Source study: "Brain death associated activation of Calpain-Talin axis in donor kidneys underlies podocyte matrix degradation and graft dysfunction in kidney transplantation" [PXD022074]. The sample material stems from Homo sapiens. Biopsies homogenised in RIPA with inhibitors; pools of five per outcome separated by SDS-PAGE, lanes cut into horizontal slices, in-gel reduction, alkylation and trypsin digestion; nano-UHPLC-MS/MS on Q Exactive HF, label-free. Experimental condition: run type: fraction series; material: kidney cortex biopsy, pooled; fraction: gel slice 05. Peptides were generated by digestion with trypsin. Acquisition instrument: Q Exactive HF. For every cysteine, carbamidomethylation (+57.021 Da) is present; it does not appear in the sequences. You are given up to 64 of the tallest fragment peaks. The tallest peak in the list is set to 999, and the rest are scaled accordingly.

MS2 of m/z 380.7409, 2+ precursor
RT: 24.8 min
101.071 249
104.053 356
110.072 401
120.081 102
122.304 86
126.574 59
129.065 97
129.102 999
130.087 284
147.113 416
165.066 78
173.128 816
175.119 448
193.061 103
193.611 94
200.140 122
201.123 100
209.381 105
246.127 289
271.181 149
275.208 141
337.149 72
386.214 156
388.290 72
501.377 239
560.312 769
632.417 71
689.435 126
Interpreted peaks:
- 147.11: y1 +K
- 275.21: y2 +K
- 388.29: y3 +L
- 501.38: y4 +L
- 632.42: y5 +M
- 689.44: y6 +G
- 129.07: b2 +AG
- 129.10: y1-H2O
- 130.09: y1-NH3
- 101.07: a2
- 104.05: immonium M
Sequences that fit:
1) AGMLLKK (99%)
Modifications: none | Chemical formula: C34H65N9O8S | Calculated monoisotopic mass: 759.4677 Da | Mass error: -0.6 ppm | Matched intensity: 44% | Bonds covered: 6 of 6 | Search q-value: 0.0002 | Residues whose order the peaks leave open: none